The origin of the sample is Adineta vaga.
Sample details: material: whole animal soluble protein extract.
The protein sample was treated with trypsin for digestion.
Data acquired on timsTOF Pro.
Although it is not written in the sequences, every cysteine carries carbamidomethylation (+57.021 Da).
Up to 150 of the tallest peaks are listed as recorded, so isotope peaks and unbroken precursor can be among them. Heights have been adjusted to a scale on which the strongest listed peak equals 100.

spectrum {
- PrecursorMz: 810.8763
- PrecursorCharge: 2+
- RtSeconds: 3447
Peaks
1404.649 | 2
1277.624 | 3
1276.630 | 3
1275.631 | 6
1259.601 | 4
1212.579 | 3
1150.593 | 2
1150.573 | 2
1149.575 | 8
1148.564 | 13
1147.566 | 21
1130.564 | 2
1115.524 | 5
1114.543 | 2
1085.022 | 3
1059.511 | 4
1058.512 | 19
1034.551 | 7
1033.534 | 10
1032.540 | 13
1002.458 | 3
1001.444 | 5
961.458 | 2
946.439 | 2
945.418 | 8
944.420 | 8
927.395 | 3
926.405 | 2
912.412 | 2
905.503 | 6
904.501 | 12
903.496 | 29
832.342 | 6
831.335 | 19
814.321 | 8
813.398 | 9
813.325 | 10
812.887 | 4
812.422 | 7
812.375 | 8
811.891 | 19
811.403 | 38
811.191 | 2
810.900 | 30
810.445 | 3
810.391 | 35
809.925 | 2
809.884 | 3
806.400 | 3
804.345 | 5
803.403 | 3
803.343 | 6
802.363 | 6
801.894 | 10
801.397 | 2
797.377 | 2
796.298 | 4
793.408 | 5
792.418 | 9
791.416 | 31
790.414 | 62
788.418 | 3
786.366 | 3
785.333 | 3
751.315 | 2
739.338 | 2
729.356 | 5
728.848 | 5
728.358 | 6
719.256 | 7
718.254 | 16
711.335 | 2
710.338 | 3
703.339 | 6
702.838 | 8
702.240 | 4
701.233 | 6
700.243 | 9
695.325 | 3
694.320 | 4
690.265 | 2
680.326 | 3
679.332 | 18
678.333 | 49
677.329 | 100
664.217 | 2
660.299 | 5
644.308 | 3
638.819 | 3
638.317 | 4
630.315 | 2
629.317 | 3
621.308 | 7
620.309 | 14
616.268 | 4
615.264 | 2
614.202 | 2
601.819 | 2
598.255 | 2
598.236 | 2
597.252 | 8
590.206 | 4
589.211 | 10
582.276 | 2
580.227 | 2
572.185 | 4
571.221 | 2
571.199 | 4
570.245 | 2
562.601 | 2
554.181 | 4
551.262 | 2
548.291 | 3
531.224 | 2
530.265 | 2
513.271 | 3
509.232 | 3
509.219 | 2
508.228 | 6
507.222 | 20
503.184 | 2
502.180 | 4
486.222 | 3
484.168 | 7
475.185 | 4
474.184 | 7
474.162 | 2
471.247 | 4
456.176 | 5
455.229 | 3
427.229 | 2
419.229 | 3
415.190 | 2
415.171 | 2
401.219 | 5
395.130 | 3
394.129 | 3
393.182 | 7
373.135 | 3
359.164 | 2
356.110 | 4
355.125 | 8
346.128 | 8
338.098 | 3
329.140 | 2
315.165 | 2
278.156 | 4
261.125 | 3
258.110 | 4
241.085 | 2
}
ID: SEEQDELLGINDMK
How sure: secure
Modified residues: none; Elemental formula: C66H109N17O28S; Intensity explained: 62%; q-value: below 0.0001; Order taken from the database: S1-E2, M13-K14
Annotation:
mz,ion
258.110,int(EQ)
261.125,y2-NH3
278.156,y2
346.128,b3
355.125,int(EQD-H2O)
373.135,int(EQD)
393.182,y3
456.176,b4-H2O
471.247,int(DELL)
474.184,b4
475.185,b4 13C
486.222,int(QDEL)
502.180,int(EEQD)
503.184,int(EEQD) 13C
507.222,y4
508.228,y4 13C
509.232,y4 13C2
571.199,b5-H2O
572.185,b5-NH3
589.211,b5
620.309,y5
621.308,y5 13C
629.317,y11-H2O++
638.317,y11++
638.819,y11++ 13C
660.299,y6-NH3
677.329,y6
678.333,y6 13C
679.332,y6 13C2
694.320,y12-NH3++
700.243,b6-H2O
701.233,b6-NH3
702.240,b6-NH3 13C
702.838,y12++
703.339,y12++ 13C
718.254,b6
719.256,b6 13C
790.414,y7
791.416,y7 13C
792.418,y7 13C2
802.363,precursor-NH3++
803.343,a7
804.345,a7 13C
813.325,b7-H2O
831.335,b7
832.342,b7 13C
903.496,y8
904.501,y8 13C
905.503,y8 13C2
926.405,b8-H2O
927.395,b8-NH3
944.420,b8
945.418,b8 13C
1001.444,b9
1032.540,y9
1147.566,y10
1148.564,y10 13C
1149.575,y10 13C2
1150.573,y10 13C3
1275.631,y11
1276.630,y11 13C
1277.624,y11 13C2